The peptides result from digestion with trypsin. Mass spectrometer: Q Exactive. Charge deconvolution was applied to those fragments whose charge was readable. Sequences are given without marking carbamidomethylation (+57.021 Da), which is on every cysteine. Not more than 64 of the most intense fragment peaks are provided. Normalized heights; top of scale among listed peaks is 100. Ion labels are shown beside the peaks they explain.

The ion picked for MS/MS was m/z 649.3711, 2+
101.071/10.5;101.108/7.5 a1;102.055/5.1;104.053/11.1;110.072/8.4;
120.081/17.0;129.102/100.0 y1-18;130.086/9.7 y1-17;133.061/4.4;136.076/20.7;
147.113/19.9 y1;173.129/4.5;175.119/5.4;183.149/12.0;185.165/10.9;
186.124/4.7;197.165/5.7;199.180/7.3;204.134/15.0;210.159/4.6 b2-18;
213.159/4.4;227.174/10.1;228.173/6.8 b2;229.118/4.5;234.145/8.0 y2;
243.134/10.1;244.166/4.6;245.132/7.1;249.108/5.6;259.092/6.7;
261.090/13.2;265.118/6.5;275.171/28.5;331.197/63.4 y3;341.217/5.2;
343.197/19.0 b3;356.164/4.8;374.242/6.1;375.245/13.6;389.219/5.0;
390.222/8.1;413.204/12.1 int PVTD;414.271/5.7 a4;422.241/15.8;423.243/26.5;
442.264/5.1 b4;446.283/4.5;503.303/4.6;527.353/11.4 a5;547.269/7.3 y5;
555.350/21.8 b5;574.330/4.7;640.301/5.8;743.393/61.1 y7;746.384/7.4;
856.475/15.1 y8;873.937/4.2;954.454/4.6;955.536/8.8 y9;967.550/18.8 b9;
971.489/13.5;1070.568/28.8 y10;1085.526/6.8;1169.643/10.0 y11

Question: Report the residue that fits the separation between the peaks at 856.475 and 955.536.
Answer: Here the gap is 99.061, a match for valine (V) with its residue mass of 99.068.

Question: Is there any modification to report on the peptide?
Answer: No, there is none to report.

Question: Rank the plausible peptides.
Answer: KVDVLPVTDPSK
How sure: 99%

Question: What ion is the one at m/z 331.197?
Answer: Identity of m/z 331.197: y3 - the last 3 residues (PSK), charge 1+.

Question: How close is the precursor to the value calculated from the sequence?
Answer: By calculation the m/z is 649.3717, which means an error of -1.0 ppm.